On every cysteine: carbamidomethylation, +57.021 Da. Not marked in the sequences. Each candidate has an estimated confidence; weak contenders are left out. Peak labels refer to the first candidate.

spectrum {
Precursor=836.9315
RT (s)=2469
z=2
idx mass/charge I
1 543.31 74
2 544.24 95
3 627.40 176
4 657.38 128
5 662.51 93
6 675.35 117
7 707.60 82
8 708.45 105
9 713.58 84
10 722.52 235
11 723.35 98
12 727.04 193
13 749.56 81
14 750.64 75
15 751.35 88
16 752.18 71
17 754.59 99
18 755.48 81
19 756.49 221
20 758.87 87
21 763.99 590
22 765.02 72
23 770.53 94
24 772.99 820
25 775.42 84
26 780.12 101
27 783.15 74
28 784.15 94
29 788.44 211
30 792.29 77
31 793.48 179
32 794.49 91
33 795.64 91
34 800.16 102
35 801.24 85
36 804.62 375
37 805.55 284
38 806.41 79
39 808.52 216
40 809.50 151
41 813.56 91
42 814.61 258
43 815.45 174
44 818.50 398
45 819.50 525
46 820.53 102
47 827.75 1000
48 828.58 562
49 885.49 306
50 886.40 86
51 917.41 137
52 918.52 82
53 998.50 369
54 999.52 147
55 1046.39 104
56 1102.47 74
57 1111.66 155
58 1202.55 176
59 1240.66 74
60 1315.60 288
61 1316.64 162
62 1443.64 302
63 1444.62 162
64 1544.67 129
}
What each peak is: nothing assigned
Peptide call: unknown
Observed mass: 1671.848 Da

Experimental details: Experimental condition: run type: standard; material: synthetic tryptic peptide pool. Acquisition details: instrument Orbitrap Fusion ETD, fragmentation CID. Fragment tolerance: 0.5 m/z. No biological sample was used; the peptides were synthesised.